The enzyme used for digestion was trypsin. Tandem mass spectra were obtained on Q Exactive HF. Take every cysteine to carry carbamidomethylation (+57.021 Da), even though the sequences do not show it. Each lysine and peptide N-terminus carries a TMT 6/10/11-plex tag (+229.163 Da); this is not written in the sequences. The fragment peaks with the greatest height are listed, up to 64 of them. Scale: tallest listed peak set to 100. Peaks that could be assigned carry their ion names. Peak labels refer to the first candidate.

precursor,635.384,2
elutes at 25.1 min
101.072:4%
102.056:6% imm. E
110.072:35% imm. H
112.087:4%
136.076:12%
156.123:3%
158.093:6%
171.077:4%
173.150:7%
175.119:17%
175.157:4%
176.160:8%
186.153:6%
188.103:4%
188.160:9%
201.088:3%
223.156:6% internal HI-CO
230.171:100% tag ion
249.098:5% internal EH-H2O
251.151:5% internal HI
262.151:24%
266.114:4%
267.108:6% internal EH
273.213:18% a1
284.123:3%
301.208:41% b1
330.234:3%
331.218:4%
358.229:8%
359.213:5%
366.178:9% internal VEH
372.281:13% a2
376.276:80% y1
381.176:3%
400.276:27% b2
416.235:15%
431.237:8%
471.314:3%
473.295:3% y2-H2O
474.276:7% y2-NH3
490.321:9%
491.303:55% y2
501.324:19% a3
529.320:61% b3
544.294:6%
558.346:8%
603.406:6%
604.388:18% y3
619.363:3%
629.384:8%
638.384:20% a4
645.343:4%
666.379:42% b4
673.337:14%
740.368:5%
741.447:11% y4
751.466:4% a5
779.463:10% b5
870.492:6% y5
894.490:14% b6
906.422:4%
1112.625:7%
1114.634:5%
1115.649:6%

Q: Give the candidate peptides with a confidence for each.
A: AVEHIN[Deamidated]K
Assignment confidence: secure, 99%

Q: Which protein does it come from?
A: Alpha-enolase (Eno1, P17182), residues 65 to 71; it is shared, with other genes numbering 2.

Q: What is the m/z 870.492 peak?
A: The peak at m/z 870.492 is the ion y5, which here means the last 5 residues (EHINK), charge 1+.